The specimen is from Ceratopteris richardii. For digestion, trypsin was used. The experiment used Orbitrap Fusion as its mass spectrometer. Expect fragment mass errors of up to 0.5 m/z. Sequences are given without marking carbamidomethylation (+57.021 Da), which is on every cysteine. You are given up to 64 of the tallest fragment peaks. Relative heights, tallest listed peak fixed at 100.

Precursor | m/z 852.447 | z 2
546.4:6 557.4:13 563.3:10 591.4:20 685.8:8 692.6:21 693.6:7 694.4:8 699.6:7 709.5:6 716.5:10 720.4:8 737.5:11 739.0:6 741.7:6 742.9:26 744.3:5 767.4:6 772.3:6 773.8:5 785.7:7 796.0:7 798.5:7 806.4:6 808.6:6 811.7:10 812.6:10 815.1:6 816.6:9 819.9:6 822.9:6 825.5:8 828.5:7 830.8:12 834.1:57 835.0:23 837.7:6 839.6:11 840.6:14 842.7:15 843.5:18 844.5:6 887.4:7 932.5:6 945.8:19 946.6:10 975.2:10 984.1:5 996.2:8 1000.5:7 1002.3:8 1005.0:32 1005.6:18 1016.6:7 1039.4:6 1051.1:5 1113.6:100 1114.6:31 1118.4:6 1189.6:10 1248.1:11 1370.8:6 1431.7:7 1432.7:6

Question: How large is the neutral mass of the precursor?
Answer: 1702.879 Da, the result of (m/z minus 1.00728) times 2.

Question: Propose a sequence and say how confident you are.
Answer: WFSGLPATQSNVQLR [0.99]

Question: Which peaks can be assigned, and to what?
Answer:
* 716.5 = y(6)
* 1016.6 = y(9)
* 1113.6 = y(10)
* 557.4 = y(10)^2
* 1370.8 = y(13)
* 591.4 = b(5)
* 1189.6 = b(11)
* 563.3 = a(5)
* 843.5 = parent-H2O^2
* 1114.6 = y(10) M+1